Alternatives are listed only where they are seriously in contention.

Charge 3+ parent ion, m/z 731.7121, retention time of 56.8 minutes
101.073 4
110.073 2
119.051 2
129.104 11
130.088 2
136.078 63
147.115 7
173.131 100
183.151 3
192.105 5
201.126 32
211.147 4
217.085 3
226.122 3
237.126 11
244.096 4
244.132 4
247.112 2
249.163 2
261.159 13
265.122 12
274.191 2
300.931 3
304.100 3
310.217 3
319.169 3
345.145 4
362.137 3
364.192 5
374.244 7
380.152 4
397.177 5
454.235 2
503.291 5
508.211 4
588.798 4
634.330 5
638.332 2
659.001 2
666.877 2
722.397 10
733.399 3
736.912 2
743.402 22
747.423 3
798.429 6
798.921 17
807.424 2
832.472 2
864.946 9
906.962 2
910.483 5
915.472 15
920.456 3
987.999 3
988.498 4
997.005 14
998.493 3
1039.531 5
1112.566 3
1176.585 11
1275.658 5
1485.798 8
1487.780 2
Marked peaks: 147.115 (y1) | 261.159 (y2) | 374.244 (y3) | 503.291 (y4) | 634.330 (y5) | 747.423 (y6) | 910.483 (y7) | 1039.531 (y8) | 1176.585 (y9) | 588.798 (y9^2+) | 1275.658 (y10) | 638.332 (y10^2+) | 1485.798 (y12) | 743.402 (y12^2+) | 864.946 (y14^2+) | 915.472 (y15^2+) | 997.005 (y16^2+) | 201.126 (b2) | 364.192 (b3) | 129.104 (y1-H2O) | 130.088 (y1-NH3) | 244.132 (y2-NH3) | 798.429 (y13-H2O^2+) | 798.921 (y13-NH3^2+) | 906.962 (y15-NH3^2+) | 987.999 (y16-H2O^2+) | 988.498 (y16-NH3^2+) | 173.131 (a2) | 183.151 (internal PI-CO) | 211.147 (internal PI) | 217.085 (internal TD) | 226.122 (internal QP) | 237.126 (internal YT-CO) | 244.096 (internal DQ) | 247.112 (internal YT-H2O) | 265.122 (internal YT) | 310.217 (internal PIV) | 345.145 (internal TDQ) | 362.137 (internal YTD-H2O) | 380.152 (internal YTD) | 454.235 (internal DQPI) | 508.211 (internal YTDQ) | 101.073 (imm Q) | 110.073 (imm H) | 136.078 (imm Y)
Possible sequences:
#1 SLYTDQPIVHEYLMELNK: very strong, 99%
Chemical formula: C99H153N23O31S; Theoretical neutral mass: 2192.0824 Da; Precursor mass error: +14.6 ppm; Share of listed intensity explained: 88%; Source protein: Alpha,alpha-phosphotrehalase (treC, A0A7Z8D0K5); Protein positions: 218-235; Measured neutral mass: 2192.114 Da; Order not shown by the fragments: S1-L2, D5-Q6, P7-I8

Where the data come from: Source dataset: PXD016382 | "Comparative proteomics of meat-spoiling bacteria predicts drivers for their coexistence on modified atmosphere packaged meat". Protein cleavage by trypsin. These are HCD spectra acquired on Q Exactive HF-X.